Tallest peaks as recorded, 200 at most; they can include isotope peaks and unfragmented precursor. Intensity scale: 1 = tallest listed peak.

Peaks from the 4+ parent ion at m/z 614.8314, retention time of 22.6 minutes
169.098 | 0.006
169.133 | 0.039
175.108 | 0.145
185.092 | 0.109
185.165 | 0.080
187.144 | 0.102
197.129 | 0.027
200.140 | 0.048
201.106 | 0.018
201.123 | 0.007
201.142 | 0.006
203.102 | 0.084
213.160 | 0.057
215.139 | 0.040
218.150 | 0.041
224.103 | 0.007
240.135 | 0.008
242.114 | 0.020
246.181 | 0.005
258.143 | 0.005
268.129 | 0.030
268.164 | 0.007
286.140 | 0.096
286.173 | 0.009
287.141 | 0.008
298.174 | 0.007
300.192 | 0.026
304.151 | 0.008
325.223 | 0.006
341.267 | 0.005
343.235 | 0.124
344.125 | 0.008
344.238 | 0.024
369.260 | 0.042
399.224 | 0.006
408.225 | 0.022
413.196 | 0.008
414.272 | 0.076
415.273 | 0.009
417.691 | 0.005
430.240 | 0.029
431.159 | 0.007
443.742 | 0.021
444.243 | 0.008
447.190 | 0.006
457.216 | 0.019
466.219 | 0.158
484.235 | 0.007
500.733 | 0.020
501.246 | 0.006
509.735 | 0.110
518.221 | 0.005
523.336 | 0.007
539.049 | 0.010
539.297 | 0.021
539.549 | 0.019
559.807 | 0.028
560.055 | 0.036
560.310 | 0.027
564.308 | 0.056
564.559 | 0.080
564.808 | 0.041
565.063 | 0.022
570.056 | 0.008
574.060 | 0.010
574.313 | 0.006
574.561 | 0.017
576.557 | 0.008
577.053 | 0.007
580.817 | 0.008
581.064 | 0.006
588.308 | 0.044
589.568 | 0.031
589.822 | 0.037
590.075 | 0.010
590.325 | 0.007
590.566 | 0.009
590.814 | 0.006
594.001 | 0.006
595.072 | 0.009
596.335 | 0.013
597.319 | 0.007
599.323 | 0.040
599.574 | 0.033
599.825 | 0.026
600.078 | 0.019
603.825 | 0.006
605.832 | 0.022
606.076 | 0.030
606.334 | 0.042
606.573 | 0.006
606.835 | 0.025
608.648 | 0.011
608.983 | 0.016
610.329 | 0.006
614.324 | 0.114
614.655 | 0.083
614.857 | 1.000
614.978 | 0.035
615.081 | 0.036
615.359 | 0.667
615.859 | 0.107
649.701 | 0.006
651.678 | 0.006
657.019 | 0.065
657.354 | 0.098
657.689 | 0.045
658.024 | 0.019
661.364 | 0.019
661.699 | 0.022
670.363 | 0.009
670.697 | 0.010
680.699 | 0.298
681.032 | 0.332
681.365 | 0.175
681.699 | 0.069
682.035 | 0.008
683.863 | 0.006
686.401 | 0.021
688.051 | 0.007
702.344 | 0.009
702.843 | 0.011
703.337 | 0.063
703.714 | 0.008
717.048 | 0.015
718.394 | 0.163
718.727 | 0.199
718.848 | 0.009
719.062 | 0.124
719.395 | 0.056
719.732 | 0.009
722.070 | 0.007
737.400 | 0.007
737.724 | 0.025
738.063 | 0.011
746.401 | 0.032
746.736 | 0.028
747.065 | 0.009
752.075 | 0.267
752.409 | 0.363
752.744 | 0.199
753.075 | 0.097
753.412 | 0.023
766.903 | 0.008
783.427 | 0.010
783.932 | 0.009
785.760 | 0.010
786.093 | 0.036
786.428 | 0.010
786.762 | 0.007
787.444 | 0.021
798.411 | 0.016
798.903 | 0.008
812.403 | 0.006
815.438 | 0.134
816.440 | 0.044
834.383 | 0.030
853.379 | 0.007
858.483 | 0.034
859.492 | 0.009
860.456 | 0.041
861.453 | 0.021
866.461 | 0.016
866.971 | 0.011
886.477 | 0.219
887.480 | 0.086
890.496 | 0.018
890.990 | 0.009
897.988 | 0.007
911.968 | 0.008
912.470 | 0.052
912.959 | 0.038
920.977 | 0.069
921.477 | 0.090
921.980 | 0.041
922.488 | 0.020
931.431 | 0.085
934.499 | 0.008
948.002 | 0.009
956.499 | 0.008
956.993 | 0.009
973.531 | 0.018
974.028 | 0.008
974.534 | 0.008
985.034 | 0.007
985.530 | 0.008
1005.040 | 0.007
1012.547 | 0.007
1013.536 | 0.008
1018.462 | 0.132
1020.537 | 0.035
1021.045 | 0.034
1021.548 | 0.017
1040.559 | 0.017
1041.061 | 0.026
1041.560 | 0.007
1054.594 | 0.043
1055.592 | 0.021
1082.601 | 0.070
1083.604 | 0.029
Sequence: TTTLAKPAIRPARPEFSSGPC[Carbamidomethyl]AK
Match confidence: 0.90
Alternative assignments: none
PTMs: carbamidomethylation on C21
Formula: C107H178N32O32S
Explained intensity: 43%
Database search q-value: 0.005
Organism: Caulobacter vibrioides
Order not fixed by the main ion series: P7-R10, P11-G19, P20-C21, A22-K23
Fragment assignments: 218.150 (y(2)), 702.344 (y(13)++), 920.977 (y(17)++), 985.034 (y(18)++), 657.019 (y(18)+++), 1020.537 (y(19)++), 680.699 (y(19)+++), 718.394 (y(20)+++), 539.049 (y(20)++++), 752.075 (y(21)+++), 564.308 (y(21)++++), 785.760 (y(22)+++), 589.568 (y(22)++++), 203.102 (b(2)), 304.151 (b(3)), 661.364 (b(19)+++), 200.140 (y(2)-H2O), 201.123 (y(2)-NH3), 911.968 (y(17)-H2O++), 912.470 (y(17)-NH3++), 185.092 (b(2)-H2O), 286.140 (b(3)-H2O), 399.224 (b(4)-H2O), 175.108 (a(2)), 610.329 (precursor-H2O++++), 224.103 (int(SGP-H2O)), 242.114 (int(SGP)), 414.272 (int(TLAK)), 201.142 (y(2)-H2O 13C), 287.141 (b(3)-H2O 13C), 415.273 (int(TLAK) 13C), 539.297 (y(20)++++ 13C), 539.549 (y(20)++++ 13C2), 564.559 (y(21)++++ 13C), 564.808 (y(21)++++ 13C2), 565.063 (y(21)++++ 13C3), 589.822 (y(22)++++ 13C), 590.075 (y(22)++++ 13C2), 590.325 (y(22)++++ 13C3), 657.354 (y(18)+++ 13C), 657.689 (y(18)+++ 13C2), 658.024 (y(18)+++ 13C3), 661.699 (b(19)+++ 13C), 681.032 (y(19)+++ 13C), 681.365 (y(19)+++ 13C2), 681.699 (y(19)+++ 13C3), 702.843 (y(13)++ 13C), 718.727 (y(20)+++ 13C), 719.062 (y(20)+++ 13C2), 719.395 (y(20)+++ 13C3), 752.409 (y(21)+++ 13C), 752.744 (y(21)+++ 13C2), 753.075 (y(21)+++ 13C3), 921.477 (y(17)++ 13C), 921.980 (y(17)++ 13C2), 922.488 (y(17)++ 13C3), 985.530 (y(18)++ 13C), 1021.045 (y(19)++ 13C), 1021.548 (y(19)++ 13C2)
Likely co-fragmented peptide: VISPMDGTPASR, charge 2, m/z 615.81; its peaks: 213.160 (b(2)), 300.192 (b(3)), 430.240 (y(4)), 588.308 (y(6)), 703.337 (y(7)), 834.383 (y(8)), 931.431 (y(9)), 1018.462 (y(10))

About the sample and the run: Source species: Caulobacter vibrioides. The sample: strain: NA1000 derivative; material: cells; extract: anti-FLAG co-immunoprecipitation after formaldehyde crosslinking. Proteins were cut into peptides with trypsin. Data were collected with HCD fragmentation on Q Exactive Plus.